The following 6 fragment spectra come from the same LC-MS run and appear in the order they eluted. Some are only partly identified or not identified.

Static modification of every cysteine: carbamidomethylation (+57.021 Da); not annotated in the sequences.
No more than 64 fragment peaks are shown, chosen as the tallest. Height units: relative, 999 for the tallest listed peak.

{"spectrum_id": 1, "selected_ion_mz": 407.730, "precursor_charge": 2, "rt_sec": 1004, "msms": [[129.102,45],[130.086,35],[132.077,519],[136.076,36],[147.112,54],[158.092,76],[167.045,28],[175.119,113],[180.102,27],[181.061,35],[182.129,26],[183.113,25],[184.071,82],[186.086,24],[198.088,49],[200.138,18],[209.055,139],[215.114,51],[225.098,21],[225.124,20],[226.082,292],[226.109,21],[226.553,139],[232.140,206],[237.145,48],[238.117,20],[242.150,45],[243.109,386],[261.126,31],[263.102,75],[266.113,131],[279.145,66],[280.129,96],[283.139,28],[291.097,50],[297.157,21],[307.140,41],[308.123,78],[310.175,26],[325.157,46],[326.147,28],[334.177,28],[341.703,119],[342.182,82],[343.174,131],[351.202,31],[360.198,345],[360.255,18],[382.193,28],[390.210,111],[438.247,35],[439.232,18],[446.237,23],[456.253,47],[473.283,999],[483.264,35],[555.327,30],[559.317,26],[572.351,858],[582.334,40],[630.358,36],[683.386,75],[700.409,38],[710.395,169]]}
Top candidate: NQVLQGR
Reliability: almost certain, 99%
Residues whose order the peaks leave open: none
Peak identities:
y4	473.28
y5	572.35
b2	243.11
y3	360.20
b2-NH3	226.08
y2	232.14
y3-NH3	343.17
y1	175.12
y1-NH3	158.09
y6-NH3	683.39
a2	215.11
y4++	237.15
y4-NH3	456.25
internal LQ	242.15
y6	700.41
y5-NH3	555.33
internal QG	186.09
b2-H2O	225.10

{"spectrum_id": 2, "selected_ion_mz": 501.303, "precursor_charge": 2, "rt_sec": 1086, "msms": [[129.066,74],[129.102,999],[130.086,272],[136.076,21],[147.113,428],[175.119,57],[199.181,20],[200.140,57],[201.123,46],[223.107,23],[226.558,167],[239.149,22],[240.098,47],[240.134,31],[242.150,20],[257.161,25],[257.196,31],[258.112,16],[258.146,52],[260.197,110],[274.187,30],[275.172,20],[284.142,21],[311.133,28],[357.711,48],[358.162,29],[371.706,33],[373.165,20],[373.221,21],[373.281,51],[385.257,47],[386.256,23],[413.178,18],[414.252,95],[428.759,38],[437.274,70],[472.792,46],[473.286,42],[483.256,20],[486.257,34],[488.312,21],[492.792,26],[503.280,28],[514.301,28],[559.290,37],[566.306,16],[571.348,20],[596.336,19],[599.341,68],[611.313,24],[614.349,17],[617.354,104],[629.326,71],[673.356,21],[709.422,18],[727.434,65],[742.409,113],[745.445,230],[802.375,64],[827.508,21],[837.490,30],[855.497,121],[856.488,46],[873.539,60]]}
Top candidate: QKLSGDLIK
Reliability: about even, 60%
Alternatives: QKLSGLDIK, less likely, 15%
The peaks leave doubt about the order of one residue pair.
Peak identities under the best match:
y1-H2O	129.10
y1	147.11
y1-NH3	130.09
y7	745.45
b8	855.50
b7	742.41
y2	260.20
b6	629.33
y8++	437.27
y7-H2O	727.43
y8	873.54
internal LSG	258.15
y3	373.28
internal LS	201.12
y8-NH3++	428.76
b7++	371.71
b2-NH3	240.13
b8-H2O	837.49
b5	514.30
prec-NH3++	492.79
b2	257.16
b6-H2O	611.31
b2-H2O	239.15
y4	488.31
y6-H2O	614.35

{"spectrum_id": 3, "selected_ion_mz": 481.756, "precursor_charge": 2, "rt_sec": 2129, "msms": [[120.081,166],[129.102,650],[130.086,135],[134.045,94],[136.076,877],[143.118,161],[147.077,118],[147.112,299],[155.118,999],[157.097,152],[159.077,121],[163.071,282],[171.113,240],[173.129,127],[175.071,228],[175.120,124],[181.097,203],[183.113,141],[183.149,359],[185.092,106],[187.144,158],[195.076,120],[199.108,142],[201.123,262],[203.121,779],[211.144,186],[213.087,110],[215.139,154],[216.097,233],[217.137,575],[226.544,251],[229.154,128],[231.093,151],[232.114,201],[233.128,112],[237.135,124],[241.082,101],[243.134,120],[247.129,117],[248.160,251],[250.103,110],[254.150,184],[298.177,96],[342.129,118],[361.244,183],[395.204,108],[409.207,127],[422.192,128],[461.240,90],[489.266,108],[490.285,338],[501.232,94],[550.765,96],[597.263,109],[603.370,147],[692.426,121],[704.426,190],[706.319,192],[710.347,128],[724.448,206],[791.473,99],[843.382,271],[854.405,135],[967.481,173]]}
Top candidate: EETLELTK
Reliability: highly likely, 90%
Residues whose order the peaks leave open: E1-T3
Peak identities:
y1-H2O	129.10
y4	490.29
y1	147.11
y2	248.16
y3	361.24
y5	603.37
y1-NH3	130.09
y4-NH3++	237.14
b3-H2O	342.13
b2-H2O	241.08

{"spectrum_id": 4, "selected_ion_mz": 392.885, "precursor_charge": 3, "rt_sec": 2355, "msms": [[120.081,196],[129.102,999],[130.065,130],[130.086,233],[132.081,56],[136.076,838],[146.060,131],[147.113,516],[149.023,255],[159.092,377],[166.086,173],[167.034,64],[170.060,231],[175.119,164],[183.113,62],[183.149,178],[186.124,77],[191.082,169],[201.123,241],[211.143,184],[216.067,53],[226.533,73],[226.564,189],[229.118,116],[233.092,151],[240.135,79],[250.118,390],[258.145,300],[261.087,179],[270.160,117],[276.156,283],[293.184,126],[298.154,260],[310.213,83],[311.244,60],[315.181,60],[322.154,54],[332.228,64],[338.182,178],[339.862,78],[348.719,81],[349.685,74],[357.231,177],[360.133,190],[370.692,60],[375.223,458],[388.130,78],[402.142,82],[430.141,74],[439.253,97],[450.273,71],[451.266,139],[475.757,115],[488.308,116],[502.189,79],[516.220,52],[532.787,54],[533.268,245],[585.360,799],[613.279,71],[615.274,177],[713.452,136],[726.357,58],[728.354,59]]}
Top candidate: NYWKPIVEK
Reliability: almost certain, 99%
Residues whose order the peaks leave open: N1-Y2
Peak identities:
y1-H2O	129.10
imm. Y	136.08
y5	585.36
y1	147.11
y3	375.22
a2	250.12
imm. W	159.09
y2-H2O	258.15
y2	276.16
internal VE-CO	201.12
y1-NH3	130.09
internal PI	211.14
b2-NH3	261.09
internal PI-CO	183.15
y6++	357.23
y6	713.45
y5++	293.18
y4	488.31
internal VE	229.12
internal PIVE	439.25
internal PIV	310.21
y6-NH3++	348.72
y7++	450.27
internal WK	315.18

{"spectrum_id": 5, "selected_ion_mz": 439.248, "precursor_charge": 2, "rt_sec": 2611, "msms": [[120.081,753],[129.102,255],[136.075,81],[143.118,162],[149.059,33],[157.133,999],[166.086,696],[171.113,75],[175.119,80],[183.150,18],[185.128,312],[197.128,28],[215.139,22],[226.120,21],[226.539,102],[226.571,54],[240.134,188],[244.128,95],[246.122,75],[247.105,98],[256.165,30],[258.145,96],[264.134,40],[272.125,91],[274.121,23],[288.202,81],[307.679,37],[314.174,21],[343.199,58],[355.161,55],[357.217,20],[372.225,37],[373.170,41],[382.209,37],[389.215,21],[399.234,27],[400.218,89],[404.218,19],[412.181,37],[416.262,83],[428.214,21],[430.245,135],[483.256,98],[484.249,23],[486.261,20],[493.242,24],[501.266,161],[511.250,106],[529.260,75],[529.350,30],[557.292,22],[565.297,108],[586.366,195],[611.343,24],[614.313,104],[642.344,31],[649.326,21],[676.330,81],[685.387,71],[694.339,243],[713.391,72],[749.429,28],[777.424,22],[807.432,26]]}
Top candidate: QYGLQLR
Reliability: highly likely, 90%
Residues whose order the peaks leave open: none
Peak identities:
y5	586.37
prec-H2O++	430.25
y3	416.26
imm. Y	136.08
y2	288.20
y1	175.12
a2	264.13
y4	529.35
y6	749.43
y3-NH3	399.23
b2-H2O	274.12

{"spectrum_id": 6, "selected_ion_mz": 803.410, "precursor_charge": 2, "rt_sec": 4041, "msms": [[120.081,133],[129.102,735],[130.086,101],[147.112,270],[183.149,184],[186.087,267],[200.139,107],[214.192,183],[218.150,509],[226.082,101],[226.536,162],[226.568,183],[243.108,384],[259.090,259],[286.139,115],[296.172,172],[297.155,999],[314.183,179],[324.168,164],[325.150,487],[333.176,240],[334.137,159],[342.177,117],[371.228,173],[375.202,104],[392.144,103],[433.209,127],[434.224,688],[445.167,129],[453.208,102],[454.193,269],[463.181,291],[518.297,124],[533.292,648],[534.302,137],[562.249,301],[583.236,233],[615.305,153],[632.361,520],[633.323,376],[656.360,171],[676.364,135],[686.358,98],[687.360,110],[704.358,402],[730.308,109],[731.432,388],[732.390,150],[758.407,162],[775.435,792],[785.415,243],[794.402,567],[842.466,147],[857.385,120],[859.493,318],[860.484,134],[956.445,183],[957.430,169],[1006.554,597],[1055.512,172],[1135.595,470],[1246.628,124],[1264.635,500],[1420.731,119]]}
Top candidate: QGGVEEFQVVVTDAK
Reliability: almost certain, 99%
Residues whose order the peaks leave open: Q1-G2
Peak identities:
y1-H2O	129.10
y4	434.22
y5	533.29
y9	1006.55
prec-H2O++	794.40
y6	632.36
y2	218.15
y11	1264.64
b4-NH3	325.15
y10	1135.60
y7	731.43
b3	243.11
y8	859.49
y1	147.11
b5-NH3	454.19
b2	186.09
internal EE	259.09
y3	333.18
b6-NH3	583.24
b9-H2O	956.45
a4	314.18
b10-H2O	1055.51
b9-NH3	957.43
b4-H2O	324.17
y8-NH3	842.47
imm. F	120.08
y11-H2O	1246.63
b8-H2O	857.39
y13	1420.73
b4	342.18
internal GVE	286.14
b7-NH3	730.31
y2-H2O	200.14
internal FQV	375.20
b5-H2O	453.21
y1-NH3	130.09
b3-NH3	226.08

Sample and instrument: Sample: Fervidobacterium pennivorans DSM 9078. Sample details: strain: DSM 9078; genome: CP003260. Digestion enzyme: trypsin. The instrument was Orbitrap Exploris 480.